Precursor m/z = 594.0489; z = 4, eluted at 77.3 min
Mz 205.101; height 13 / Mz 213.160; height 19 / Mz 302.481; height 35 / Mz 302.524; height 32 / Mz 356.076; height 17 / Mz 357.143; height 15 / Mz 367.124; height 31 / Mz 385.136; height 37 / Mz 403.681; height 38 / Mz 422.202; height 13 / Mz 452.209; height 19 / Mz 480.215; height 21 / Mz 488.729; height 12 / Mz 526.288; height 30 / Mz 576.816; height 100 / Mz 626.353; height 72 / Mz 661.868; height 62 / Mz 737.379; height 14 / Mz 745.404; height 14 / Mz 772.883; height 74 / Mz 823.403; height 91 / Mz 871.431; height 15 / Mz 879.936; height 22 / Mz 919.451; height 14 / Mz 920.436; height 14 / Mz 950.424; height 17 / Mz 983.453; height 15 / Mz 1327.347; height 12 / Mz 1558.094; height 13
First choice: EGDTLVLTC(+119.00)AVTGNPRPNQIR, low
Neutral mass: 2372.166 Da
Peak assignments: y9++ 526.288, y10++ 576.816, y11++ 626.353, y12++ 661.868, y13++ 772.883, y14++ 823.403, y15++ 879.936, y15-NH3++ 871.431, b4-H2O 385.136, internal LV 213.160

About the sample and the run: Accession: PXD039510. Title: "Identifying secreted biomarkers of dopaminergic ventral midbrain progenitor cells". The sample under study is from Homo sapiens. Sample conditions: method: label-free LC-MS/MS, Q Exactive HF-X. enzyme=trypsin. Ion dissociation was performed by HCD.